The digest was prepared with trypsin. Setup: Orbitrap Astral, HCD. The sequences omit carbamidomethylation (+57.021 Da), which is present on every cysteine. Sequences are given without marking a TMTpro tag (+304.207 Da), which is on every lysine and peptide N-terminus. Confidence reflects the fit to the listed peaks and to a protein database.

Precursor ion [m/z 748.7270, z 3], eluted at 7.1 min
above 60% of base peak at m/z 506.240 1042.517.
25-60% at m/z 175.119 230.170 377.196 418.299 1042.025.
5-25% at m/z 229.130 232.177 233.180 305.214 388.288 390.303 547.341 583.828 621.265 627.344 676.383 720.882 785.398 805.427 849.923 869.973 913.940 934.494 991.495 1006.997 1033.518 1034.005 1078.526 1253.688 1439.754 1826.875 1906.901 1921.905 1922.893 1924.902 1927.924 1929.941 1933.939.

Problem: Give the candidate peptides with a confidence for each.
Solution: {"LEEEGQ[+0.9840]SLKDEMAR": 0.98}

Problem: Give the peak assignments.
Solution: y(1) = 175.119 | y(2)-NH3 = 229.130 | cleaved tag = 305.214 | y(3) = 377.196 | a(1) = 390.303 | b(1) = 418.299 | y(4) = 506.240 | b(2) = 547.341 | y(7)^2 = 583.828 | y(5) = 621.265 | y(8)^2 = 627.344 | b(3) = 676.383 | b(4) = 805.427 | b(10)^2 = 869.973 | y(13)^2 = 913.940 | b(11)^2 = 934.494 | b(6) = 991.495 | b(7) = 1078.526 | y(8) = 1253.688 | y(10) = 1439.754 | y(13) = 1826.875

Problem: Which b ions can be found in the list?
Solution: b1, b2, b3, b4, b6, b7, b10 and b11.

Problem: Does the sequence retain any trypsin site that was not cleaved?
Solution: It contains 1, located after K9.

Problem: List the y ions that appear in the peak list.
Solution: y1, y3, y4, y5, y7, y8, y10 and y13.

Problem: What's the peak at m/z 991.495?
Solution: Ion b(6) is the peak at m/z 991.495: the first 6 residues (LEEEGQ), charge 1+.